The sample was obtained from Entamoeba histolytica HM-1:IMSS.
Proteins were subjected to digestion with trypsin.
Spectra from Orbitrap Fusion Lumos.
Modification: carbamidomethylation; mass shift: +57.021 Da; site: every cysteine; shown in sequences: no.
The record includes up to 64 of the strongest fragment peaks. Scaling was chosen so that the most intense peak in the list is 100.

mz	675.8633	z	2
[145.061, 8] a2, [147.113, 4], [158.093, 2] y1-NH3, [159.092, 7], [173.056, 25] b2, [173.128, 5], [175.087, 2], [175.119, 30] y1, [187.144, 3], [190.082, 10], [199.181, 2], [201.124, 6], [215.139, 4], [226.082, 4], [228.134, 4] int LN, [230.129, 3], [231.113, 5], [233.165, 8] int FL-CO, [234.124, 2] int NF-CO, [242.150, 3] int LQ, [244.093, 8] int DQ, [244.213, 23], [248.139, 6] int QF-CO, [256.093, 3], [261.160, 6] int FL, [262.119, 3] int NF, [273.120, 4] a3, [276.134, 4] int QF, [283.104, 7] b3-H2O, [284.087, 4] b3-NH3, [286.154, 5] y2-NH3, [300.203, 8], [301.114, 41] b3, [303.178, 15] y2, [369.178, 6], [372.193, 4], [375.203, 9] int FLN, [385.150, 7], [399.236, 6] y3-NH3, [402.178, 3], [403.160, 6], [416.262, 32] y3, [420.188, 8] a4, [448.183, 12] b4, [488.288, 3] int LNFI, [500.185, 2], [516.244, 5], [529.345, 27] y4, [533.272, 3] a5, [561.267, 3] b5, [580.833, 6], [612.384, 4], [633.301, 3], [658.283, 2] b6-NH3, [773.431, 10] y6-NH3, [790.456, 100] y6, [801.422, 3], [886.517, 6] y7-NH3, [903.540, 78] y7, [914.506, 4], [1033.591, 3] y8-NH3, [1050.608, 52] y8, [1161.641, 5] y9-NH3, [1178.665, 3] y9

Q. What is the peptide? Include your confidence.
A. GDQFLNFILQR [confident, 99%]